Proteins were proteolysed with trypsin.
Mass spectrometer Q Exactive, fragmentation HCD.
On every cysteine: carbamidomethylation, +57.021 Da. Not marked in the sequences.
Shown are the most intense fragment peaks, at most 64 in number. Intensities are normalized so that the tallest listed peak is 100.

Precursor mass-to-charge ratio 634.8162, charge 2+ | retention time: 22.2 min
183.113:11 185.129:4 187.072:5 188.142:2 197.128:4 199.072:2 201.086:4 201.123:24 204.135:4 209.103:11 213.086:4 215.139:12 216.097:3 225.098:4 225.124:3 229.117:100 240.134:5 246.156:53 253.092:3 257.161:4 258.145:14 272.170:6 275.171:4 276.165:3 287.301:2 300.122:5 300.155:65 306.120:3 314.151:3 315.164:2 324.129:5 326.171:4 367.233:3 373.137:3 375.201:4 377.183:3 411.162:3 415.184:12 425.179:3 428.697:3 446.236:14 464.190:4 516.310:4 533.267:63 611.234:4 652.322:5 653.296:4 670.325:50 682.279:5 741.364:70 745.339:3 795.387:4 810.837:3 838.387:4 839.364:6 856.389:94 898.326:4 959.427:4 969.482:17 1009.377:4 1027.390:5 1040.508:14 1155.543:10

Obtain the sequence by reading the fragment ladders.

From precursor m/z 634.8162 and charge 2+, the neutral mass comes to 1267.618 Da.

Reading from the C-terminal end, the y series starts at water plus a proton (19.018):
y2 246.156: +227.138 = a gap that fits A + R, or L/I + N, or Q + V (order open)
y3 375.201: +129.045 = E
y4 446.236: +71.035 = A
y5 533.267: +87.031 = S
y6 670.325: +137.058 = H
y7 741.364: +71.039 = A
y8 856.389: +115.025 = D
y9 969.482: +113.093 = L/I
y10 1040.508: +71.026 = A
y11 1155.543: +115.035 = D
Last y ion to MH+: 113.08 = L/I

b-ion ladder, read starting at the N-terminus, from a single proton (1.007):
b2 229.117: +228.110 = a gap that fits D + L/I, or E + V, or M + P (order open)
b3 300.155: +71.038 = A

That gives LDALDAHSAE{227.138}; these steps do not settle the rest. I and L are not distinguished.

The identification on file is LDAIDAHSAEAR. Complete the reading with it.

Gap 227.138 -> AR (227.138)
Total: 1267.616 Da calculated, 1267.618 Da from the precursor.

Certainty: very high
Interpreted peaks: b2+ at 229.117 | y8+ at 856.389 | y7+ at 741.364 | b3+ at 300.155 | y5+ at 533.267 | y2+ at 246.156 | y6+ at 670.325 | a2+ at 201.123 | y9+ at 969.482 | y10+ at 1040.508 | y4+ at 446.236 | int. DAID at 415.184 | int. AH at 209.103 | y11+ at 1155.543 | y8-NH3+ at 839.364 | y6-H2O+ at 652.322 | int. DAH at 324.129 | int. DA at 187.072 | int. AI at 185.129 | int. HS at 225.098 | int. AE at 201.086 | y6-NH3+ at 653.296 | y3+ at 375.201 | y8-H2O+ at 838.387 | int. HSAE at 425.179 | y8++ at 428.697 | int. DAHS at 411.162